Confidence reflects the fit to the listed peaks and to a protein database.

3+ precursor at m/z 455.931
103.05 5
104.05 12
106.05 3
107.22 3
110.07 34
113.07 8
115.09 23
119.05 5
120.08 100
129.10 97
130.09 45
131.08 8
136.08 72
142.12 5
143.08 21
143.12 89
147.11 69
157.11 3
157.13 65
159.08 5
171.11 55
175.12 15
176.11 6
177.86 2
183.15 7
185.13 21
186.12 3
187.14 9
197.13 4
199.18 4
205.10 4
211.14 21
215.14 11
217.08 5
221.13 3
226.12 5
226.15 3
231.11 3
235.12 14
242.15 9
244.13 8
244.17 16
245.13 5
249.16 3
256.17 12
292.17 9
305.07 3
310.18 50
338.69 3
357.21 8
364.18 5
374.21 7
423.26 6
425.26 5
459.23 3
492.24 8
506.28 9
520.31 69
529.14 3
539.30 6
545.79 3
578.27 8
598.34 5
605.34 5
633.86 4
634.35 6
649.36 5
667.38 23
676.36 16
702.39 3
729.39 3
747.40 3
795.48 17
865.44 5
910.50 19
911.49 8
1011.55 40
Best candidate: VAALTDKFPLYK
ID confidence: 0.99
Modifications: none; Calculated monoisotopic mass: 1364.7704 Da; Matched intensity: 79%; Bonds covered: 11 of 11; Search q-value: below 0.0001; Protein: Serine hydroxymethyltransferase (glyA, P39148); Protein positions: 400-411; Species: Bacillus subtilis; Neutral mass: 1364.771 Da; Residues whose order the peaks leave open: none
Ions assigned: 115.09 (internal AA-CO), 120.08 (F immonium), 129.10 (y1-H2O), 130.09 (y1-NH3), 136.08 (Y immonium), 143.08 (internal AA), 143.12 (a2), 147.11 (y1), 157.13 (internal AL-CO), 171.11 (b2), 183.15 (internal PL-CO), 185.13 (internal AL), 187.14 (internal LT-CO), 197.13 (internal LT-H2O), 211.14 (internal PL), 215.14 (internal LT), 217.08 (internal TD), 242.15 (b3), 244.13 (internal DK), 245.13 (internal FP), 256.17 (internal AAL), 292.17 (y2-H2O), 310.18 (y2), 357.21 (internal AALT), 374.21 (internal PLY), 423.26 (y3), 492.24 (internal TDKF), 506.28 (y8++), 520.31 (y4), 598.34 (y10++), 633.86 (y11++), 667.38 (y5), 795.48 (y6), 910.50 (y7), 1011.55 (y8)

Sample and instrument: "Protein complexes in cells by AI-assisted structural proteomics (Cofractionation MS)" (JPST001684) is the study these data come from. The biological material was derived from Bacillus subtilis subsp. subtilis str. 168. Sample details: strain: 168. The digestion used trypsin. The instrument was Q Exactive.